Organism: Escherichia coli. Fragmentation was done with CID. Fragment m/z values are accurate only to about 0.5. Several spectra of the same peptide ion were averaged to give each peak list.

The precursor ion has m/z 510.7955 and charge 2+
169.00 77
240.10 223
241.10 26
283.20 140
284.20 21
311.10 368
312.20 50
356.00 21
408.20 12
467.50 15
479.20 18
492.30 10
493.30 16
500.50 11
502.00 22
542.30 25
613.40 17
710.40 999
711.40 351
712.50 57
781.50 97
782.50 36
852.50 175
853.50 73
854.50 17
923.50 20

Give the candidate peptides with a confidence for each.
PAAAPAPAAGVK
Confidence: 99%
Close rivals: -

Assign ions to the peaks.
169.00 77 b2+
240.10 223 b3+
241.10 26 ?
283.20 140 a4+
284.20 21 ?
311.10 368 b4+
312.20 50 ?
356.00 21 ?
408.20 12 b5+
467.50 15 ?
479.20 18 b6+
492.30 10 ?
493.30 16 ?
500.50 11 ?
502.00 22 prec-H2O++
542.30 25 y6+
613.40 17 ?
710.40 999 y8+
711.40 351 y8+ isotope
712.50 57 ?
781.50 97 y9+
782.50 36 y9+ isotope
852.50 175 y10+
853.50 73 y10+ isotope
854.50 17 ?
923.50 20 ?

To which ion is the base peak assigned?
m/z 710.40, ion y8+, the last 8 residues (PAPAAGVK), charge 1+.

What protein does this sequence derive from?
Dihydrolipoyllysine-residue acetyltransferase component of pyruvate dehydrogenase complex (aceF, P06959), residues 196 to 207.

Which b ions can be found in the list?
b2, b3, b4, b5 and b6.

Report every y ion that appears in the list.
y6, y8, y9 and y10.